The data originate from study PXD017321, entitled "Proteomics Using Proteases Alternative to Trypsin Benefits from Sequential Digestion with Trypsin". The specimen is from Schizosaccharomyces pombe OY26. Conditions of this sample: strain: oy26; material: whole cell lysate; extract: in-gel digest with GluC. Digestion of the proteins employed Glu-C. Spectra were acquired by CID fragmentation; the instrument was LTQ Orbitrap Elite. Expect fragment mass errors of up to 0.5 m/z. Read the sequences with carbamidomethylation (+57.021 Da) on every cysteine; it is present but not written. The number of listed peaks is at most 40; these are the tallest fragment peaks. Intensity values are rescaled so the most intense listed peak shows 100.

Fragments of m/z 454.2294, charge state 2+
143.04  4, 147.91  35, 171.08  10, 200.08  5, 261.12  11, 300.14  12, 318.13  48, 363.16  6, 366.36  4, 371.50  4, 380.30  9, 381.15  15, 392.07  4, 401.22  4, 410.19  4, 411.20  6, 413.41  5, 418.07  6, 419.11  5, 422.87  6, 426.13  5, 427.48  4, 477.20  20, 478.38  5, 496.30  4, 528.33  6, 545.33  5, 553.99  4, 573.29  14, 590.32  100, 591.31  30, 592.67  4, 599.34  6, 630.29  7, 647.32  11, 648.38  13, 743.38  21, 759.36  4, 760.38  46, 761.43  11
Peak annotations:
147.91: y1
261.12: y2
318.13: y3
545.33: y5
200.08: b2
363.16: b3
477.20: b4
590.32: b5
647.32: b6
760.38: b7
300.14: y3-H2O
528.33: y5-NH3
573.29: b5-NH3
630.29: b6-NH3
743.38: b7-NH3
478.38: b4 iso1
591.31: b5 iso1
761.43: b7 iso1
Suggested sequence: AQYNIGIE (very strong)
Mods: none; Formula: C40H62N10O14; Theoretical neutral mass: 906.4447 Da; Precursor error: -0.5 ppm; Explained intensity: 75%; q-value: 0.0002; Taxon: Schizosaccharomyces pombe; Observed mass: 906.444 Da